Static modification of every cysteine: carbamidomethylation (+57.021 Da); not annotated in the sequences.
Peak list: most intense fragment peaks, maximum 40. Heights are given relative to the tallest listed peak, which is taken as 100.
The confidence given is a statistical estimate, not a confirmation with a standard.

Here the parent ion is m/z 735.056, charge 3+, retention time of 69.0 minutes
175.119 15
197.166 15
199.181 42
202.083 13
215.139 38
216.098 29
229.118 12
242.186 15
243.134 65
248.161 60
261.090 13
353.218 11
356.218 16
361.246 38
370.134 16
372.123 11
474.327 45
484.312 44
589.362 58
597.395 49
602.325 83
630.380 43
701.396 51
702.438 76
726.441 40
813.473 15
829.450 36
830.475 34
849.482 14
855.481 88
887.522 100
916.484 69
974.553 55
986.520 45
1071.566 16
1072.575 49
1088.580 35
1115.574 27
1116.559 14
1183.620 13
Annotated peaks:
248.161 → y2+ +TK
361.246 → y3+ +L
474.327 → y4+ +L
589.362 → y5+ +D
702.438 → y6+ +I
887.522 → y8+ +GQ
974.553 → y9+ +S
1088.580 → y10+ +N
242.186 → b2+ +KL
484.312 → b4+ +EI
597.395 → b5+ +I
726.441 → b6+ +E
855.481 → b7+ +E
986.520 → b8+ +M
1115.574 → b9+ +E
813.473 → y7-NH3+
1071.566 → y10-NH3+
353.218 → b3-H2O+
202.083 → internal-NS
215.139 → internal-LT
229.118 → internal-ID
243.134 → internal-LE
261.090 → internal-EM
356.218 → internal-LEI
Peptide: KLEIIEEMENSGQIDLLTK, very strong
Mods: none | Chemical formula: C95H163N23O34S | Calculated monoisotopic mass: 2202.1454 Da | Cleavages seen: 14 of 18 | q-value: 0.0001 | From protein: Small ribosomal subunit protein uS2 (rpsB, P56009) | Species: Helicobacter pylori

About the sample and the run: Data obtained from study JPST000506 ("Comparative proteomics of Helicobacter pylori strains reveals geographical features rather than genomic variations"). Conditions of this sample: organism: Helicobacter pylori. Digested with trypsin.